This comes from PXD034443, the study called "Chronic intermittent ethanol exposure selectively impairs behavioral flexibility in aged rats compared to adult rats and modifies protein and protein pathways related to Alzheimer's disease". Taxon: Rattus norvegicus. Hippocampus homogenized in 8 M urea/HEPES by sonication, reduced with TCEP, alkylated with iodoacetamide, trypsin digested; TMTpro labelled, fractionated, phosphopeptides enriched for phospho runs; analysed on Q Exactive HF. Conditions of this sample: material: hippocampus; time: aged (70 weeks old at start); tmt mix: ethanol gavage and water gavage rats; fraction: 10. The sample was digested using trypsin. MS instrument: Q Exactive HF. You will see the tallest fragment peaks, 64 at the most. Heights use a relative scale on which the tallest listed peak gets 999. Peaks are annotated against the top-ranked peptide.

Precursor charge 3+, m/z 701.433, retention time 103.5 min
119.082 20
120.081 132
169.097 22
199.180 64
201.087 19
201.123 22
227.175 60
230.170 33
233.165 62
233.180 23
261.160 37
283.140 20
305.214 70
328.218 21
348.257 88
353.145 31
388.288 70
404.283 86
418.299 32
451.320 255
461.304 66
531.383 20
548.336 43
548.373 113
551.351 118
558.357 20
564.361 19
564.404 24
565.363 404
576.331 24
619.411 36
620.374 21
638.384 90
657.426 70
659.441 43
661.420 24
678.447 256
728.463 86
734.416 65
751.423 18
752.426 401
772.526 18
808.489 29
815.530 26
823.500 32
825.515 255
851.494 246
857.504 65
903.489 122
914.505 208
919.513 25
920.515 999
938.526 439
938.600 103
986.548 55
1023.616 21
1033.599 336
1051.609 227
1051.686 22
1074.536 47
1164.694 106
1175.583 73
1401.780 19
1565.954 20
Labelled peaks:
y1 +K[+304.2071]	451.32
y2 +N	565.36
y3 +L	678.45
y4 +F	825.52
y5 +L	938.60
y6 +I	1051.69
b1 +[+304.2071]-V	404.28
b2 +F	551.35
b3 +S	638.38
b4 +N	752.43
b5 +V	851.49
b6 +S	938.53
b7 +I	1051.61
b8 +I	1164.69
y2-NH3	548.34
y3-NH3	661.42
y4-NH3	808.49
b3-H2O	620.37
b4-H2O	734.42
b6-H2O	920.52
b7-H2O	1033.60
a5	823.50
a7	1023.62
int II-CO	199.18
int SI	201.12
int II	227.18
int LF-CO	233.17
int LF	261.16
F immonium	120.08
intact tag	305.21
Candidates:
- [+304.2071]-VFSNVSIILFLNK[+304.2071]	0.99
Bond coverage: 12 of 12; Measured neutral mass: 2101.277 Da; Stretches of unproven order: none